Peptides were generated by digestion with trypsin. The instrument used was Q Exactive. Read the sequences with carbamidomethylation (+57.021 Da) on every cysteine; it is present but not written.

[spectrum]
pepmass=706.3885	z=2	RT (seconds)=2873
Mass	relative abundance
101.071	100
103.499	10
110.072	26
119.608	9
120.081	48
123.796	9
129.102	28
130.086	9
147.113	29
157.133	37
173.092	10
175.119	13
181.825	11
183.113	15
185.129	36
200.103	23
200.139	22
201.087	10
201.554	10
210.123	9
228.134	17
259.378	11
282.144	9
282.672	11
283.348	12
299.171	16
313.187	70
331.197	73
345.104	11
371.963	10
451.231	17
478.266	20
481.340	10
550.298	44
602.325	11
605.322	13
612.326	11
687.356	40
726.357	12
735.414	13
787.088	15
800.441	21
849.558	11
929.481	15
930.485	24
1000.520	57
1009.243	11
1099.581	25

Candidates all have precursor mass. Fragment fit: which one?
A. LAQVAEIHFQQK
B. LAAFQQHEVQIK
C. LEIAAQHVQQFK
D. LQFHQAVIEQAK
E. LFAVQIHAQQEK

A, sequence LAQVAEIHFQQK. Matched fragment ions of the b and y series: 9 for A, 2 for B, 2 for C, 1 for D and 1 for E.

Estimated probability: 99%
Marked peaks: imm(Q) (101.071), imm(H) (110.072), imm(F) (120.081), y1-H2O (129.102), y1-NH3 (130.086), y1 (147.113), a2 (157.133), internal AE-CO (173.092), b2 (185.129), internal AQ (200.103), internal QV-CO (200.139), internal AE (201.087), internal QV (228.134), internal AQV (299.171), b3 (313.187), internal AEIH (451.231), y4 (550.298), y10-H2O^2+ (605.322), y5 (687.356), y6 (800.441), y7 (929.481), y8 (1000.520), y9 (1099.581)